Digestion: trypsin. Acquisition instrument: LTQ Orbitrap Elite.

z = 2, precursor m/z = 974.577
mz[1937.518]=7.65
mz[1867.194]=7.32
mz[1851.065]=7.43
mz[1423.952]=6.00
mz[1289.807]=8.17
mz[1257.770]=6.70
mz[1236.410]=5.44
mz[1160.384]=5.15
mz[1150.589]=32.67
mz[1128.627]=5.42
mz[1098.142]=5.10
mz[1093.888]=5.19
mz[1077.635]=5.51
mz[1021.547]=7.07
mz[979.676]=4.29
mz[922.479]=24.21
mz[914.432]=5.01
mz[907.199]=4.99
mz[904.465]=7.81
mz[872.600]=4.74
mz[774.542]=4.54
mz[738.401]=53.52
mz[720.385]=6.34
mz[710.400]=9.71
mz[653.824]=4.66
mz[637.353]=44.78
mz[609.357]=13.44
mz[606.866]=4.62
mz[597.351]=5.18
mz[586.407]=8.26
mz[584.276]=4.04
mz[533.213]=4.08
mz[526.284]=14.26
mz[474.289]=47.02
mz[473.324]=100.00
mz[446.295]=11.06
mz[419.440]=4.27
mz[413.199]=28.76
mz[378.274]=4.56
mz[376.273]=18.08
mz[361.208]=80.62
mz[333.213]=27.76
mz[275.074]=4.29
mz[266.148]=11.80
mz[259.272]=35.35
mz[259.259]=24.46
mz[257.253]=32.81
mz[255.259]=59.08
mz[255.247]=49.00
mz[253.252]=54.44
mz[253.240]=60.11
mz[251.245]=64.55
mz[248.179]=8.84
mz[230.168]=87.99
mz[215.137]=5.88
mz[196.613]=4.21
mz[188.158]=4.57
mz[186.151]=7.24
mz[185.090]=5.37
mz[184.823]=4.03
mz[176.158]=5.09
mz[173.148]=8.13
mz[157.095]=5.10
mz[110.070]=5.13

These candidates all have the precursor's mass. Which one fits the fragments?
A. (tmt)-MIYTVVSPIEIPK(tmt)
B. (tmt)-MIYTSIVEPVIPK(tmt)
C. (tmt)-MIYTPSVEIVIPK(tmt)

(C)
b and y ions matched to peaks: 7 for A, 7 for B and 10 for C.

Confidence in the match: very high, 99%
Labelled peaks: 230.168 whole tag | 333.213 a1 | 361.208 b1 | 376.273 y1 | 413.199 internal PSVE | 446.295 a2 | 473.324 y2 | 474.289 b2 | 526.284 internal PSVEI | 586.407 y3 | 609.357 a3 | 637.353 b3 | 710.400 a4 | 720.385 b4-H2O | 738.401 b4 | 904.465 b6-H2O | 922.479 b6 | 1021.547 b7 | 1150.589 b8